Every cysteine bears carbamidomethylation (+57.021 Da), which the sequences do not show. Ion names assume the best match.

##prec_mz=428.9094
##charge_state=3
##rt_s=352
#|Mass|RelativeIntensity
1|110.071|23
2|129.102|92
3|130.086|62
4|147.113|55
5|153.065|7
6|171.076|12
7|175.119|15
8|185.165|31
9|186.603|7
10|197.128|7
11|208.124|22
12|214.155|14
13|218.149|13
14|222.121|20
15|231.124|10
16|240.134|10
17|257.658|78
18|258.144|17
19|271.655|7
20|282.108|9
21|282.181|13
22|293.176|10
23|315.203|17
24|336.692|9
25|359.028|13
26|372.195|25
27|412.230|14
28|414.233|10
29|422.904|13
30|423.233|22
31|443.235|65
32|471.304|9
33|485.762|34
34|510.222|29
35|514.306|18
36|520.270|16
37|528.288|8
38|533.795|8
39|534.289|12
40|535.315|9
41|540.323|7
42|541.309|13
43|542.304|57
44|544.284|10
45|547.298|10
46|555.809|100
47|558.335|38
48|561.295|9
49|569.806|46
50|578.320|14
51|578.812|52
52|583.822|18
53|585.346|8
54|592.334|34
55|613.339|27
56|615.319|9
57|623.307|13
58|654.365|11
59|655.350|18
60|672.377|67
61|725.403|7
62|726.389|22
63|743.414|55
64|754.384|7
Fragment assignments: 129.10 = y1-H2O; 130.09 = y1-NH3; 147.11 = y1; 186.60 = b3++; 218.15 = y2; 222.12 = b4++; 271.66 = b5++; 315.20 = y3; 336.69 = y6++; 372.20 = b3; 412.23 = int(SRPA); 422.90 = prec-H2O+++; 423.23 = prec-NH3+++; 443.24 = b4; 471.30 = y4; 485.76 = b9++; 514.31 = a5; 534.29 = b10++; 535.32 = y10++; 540.32 = y5-H2O; 541.31 = y5-NH3; 542.30 = b5; 558.34 = y5; 561.30 = b11-NH3++; 569.81 = b11++; 583.82 = y11-NH3++; 585.35 = a6; 592.33 = y11++; 613.34 = b6; 654.37 = y6-H2O; 655.35 = y6-NH3; 672.38 = y6; 725.40 = y7-H2O; 726.39 = y7-NH3; 743.41 = y7
Candidate: TNRAVANSRPAK
Chance of being right: 99%
PTMs: none; Calculated mass: 1283.7058 Da; Precursor mass error: +0.4 ppm; Explained intensity: 62%; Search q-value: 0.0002; From protein: Vinculin (VCL, P18206); Position in protein: 477-488; Observed mass: 1283.706 Da; Order taken from the database: none

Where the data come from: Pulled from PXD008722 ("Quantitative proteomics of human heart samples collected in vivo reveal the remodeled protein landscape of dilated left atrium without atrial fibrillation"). The sample was obtained from Homo sapiens. Sample conditions: material: right atrium biopsy; clinical group: mitral valve regurgitation; fraction: 1. The digesting enzyme was trypsin. The instrument in this experiment was Q Exactive; ions were fragmented by HCD.